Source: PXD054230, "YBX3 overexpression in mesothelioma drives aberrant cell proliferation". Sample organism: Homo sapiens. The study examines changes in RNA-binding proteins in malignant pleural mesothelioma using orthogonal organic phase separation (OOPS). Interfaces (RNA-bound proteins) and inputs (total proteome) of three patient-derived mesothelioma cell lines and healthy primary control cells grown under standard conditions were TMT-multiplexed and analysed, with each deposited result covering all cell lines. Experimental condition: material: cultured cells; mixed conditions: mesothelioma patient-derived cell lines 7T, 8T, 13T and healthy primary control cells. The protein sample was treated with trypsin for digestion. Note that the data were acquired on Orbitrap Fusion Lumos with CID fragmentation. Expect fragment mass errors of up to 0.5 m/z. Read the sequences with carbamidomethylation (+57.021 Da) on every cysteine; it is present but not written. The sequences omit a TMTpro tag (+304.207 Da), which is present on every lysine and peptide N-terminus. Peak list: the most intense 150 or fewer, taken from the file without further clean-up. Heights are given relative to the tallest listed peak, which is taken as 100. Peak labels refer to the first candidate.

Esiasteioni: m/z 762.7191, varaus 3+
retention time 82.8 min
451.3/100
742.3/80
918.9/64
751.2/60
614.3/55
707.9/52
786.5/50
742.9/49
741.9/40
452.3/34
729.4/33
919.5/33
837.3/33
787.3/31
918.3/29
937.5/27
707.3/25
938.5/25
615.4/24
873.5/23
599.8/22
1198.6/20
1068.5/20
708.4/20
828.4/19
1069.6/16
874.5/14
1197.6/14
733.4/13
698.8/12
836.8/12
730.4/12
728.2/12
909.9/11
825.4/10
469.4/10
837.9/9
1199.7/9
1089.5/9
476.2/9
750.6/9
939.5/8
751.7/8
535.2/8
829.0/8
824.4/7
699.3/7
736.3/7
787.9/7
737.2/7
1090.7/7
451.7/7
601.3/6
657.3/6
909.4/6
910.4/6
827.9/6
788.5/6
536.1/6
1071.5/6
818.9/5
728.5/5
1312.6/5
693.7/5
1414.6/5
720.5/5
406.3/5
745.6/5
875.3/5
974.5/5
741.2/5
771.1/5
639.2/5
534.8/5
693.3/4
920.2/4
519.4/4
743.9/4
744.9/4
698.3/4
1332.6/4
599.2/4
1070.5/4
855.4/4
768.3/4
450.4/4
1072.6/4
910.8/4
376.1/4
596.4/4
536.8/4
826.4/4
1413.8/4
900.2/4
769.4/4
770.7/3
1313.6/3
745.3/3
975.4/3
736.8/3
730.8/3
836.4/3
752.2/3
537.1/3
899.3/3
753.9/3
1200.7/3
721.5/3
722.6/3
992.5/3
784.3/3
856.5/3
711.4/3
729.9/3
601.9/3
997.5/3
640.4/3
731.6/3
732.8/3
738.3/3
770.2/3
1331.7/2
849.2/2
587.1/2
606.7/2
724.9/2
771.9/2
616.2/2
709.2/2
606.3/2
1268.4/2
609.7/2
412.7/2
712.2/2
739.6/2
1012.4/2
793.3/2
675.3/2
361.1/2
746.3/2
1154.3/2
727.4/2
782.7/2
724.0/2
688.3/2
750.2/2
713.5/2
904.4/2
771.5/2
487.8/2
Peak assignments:
- 451.3: y1
- 751.2: b11++
- 614.3: y2
- 786.5: y4
- 741.9: b11-H2O++
- 729.4: y3
- 919.5: b6-H2O
- 837.3: b13++
- 787.3: y4 M+1
- 918.3: b14++
- 937.5: b6
- 707.3: b10++
- 615.4: y2 M+1
- 873.5: y5
- 599.8: b8++
- 1068.5: b7
- 828.4: b13-H2O++ or b13-NH3++
- 1069.6: b7 M+1
- 874.5: y5 M+1
- 1197.6: b8
- 909.9: b14-H2O++ or b14-NH3++
- 469.4: b6++
- 1089.5: y7
- 824.4: b5
- 1090.7: y7 M+1
- 1312.6: b9
- 406.3: b1
- 974.5: y6
- 519.4: b2
- 1413.8: b10
- 1313.6: b9 M+1
- 975.4: y6 M+1
- 711.4: y3-H2O
Potential peptides: {"TLSSMIMEDTSGDYK": "very strong"}
Modified residues: only the fixed ones; Calculated mass: 2285.1416 Da; Precursor mass error: -2.7 ppm; Explained intensity: 47%; Backbone bonds with an ion: 12 of 14; Neutral mass: 2285.135 Da; Order not fixed by the main ion series: S3-M5